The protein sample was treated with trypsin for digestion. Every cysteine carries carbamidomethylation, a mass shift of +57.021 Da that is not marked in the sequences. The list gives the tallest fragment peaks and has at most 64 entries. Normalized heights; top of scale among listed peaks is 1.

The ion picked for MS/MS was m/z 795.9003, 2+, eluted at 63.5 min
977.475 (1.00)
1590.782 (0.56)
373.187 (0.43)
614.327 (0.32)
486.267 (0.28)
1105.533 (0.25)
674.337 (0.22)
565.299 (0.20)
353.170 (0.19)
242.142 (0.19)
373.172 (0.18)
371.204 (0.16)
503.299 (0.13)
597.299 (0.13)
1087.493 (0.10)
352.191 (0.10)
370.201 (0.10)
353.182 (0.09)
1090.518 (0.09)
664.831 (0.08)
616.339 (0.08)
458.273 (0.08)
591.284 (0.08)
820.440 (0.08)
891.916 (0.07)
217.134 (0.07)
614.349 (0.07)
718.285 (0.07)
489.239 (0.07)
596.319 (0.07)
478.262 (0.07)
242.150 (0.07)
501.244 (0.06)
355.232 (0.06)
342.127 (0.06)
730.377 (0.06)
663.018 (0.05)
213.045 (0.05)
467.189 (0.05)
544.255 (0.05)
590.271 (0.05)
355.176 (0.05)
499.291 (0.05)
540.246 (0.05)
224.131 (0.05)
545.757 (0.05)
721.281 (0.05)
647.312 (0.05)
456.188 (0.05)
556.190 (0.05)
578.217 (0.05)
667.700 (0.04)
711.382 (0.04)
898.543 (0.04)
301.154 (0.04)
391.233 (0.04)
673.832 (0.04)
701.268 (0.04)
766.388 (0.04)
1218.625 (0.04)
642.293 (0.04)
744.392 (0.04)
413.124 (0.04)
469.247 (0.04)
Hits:
  MIQIQPWESSMIK	confident, 99%
Explained intensity: 58%
Cleavages seen: 9 of 12
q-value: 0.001
Stretches of unproven order: W7-E8, M11-K13
Interpreted peaks:
a2: 217.134
internal IQ: 242.150
b3-H2O: 355.176
internal IQI: 355.232
b3: 373.187
y3: 391.233
a4: 458.273
b4-NH3: 469.247
y4: 478.262
b4: 486.267
y8^2+: 489.239
y9-H2O^2+: 544.255
y5: 565.299
b5-H2O: 596.319
b5-NH3: 597.299
b5: 614.327
y11-H2O^2+: 664.831
y11^2+: 673.832
b6: 711.382
y12^2+: 730.377
y8: 977.475
y9-H2O: 1087.493
y9: 1105.533
y10: 1218.625
precursor: 1590.782